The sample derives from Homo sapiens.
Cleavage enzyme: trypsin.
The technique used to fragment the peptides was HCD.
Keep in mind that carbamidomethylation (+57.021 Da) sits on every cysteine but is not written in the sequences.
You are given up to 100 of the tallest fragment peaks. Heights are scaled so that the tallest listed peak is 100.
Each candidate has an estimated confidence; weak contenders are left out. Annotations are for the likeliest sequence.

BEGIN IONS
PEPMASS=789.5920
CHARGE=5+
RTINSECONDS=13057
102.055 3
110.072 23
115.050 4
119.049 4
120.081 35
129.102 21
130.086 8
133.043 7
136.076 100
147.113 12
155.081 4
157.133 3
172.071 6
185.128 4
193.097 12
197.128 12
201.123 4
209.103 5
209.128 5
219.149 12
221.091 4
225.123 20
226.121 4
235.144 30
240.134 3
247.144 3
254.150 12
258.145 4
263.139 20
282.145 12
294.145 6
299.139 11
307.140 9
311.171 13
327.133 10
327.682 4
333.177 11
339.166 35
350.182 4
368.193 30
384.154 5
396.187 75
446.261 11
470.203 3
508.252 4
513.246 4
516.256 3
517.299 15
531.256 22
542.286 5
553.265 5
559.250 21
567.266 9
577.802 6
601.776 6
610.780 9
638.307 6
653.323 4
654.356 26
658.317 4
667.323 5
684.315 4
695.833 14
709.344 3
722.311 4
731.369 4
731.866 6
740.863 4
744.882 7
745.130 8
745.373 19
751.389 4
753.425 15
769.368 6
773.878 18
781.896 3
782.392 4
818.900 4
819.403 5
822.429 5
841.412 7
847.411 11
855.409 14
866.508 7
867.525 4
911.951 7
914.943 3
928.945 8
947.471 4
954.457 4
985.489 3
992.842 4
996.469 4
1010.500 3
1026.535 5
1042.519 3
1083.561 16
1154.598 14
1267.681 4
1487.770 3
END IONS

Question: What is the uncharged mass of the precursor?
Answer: Mass (neutral) 3942.924 Da, computed as (m/z − 1.00728) × 5.

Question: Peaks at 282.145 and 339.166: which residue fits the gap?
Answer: The gap amounts to 57.021; the matching residue is glycine (G) at residue mass 57.021.

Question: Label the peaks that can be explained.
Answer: 147.113 -> y1, 333.177 -> y3, 446.261 -> y4, 517.299 -> y5, 654.356 -> y6, 327.682 -> y6++, 753.425 -> y7, 866.508 -> y8, 1026.535 -> y9, 1083.561 -> y10, 542.286 -> y10++, 1154.598 -> y11, 577.802 -> y11++, 1267.681 -> y12, 1487.770 -> y14, 822.429 -> y16++, 992.842 -> y28+++, 225.123 -> b2, 282.145 -> b3, 339.166 -> b4, 396.187 -> b5, 559.250 -> b6, 722.311 -> b7, 954.457 -> b27+++, 129.102 -> y1-H2O, 130.086 -> y1-NH3, 258.145 -> y2-H2O, 197.128 -> a2, 254.150 -> a3, 311.171 -> a4, 368.193 -> a5, 531.256 -> a6, 115.050 -> int(GG), 155.081 -> int(PG), 157.133 -> int(LA-CO), 172.071 -> int(GGG), 185.128 -> int(LA), 193.097 -> int(GY-CO), 201.123 -> int(SL), 209.103 -> int(HA), 219.149 -> int(VF-CO), 221.091 -> int(GY), 235.144 -> int(YV-CO), 247.144 -> int(VF), 263.139 -> int(YV), 299.139 -> int(YY-CO), 327.133 -> int(YY), 384.154 -> int(GYY), 102.055 -> imm(E), 110.072 -> imm(H), 120.081 -> imm(F), 133.043 -> imm(C(cam)), 136.076 -> imm(Y)

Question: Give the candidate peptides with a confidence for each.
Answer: [-17.0265]-QLGGGYYVFPGASHNRFEHSLGVGYLAGCLVHALGEK
Posterior probability: 99%

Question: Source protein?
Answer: Deoxynucleoside triphosphate triphosphohydrolase SAMHD1 (SAMHD1, Q9Y3Z3), residues 149 to 185.

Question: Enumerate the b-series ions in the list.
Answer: b2, b3, b4, b5, b6, b7 and b27.

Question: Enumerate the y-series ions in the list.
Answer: y1, y3, y4, y5, y6, y7, y8, y9, y10, y11, y12, y14, y16 and y28.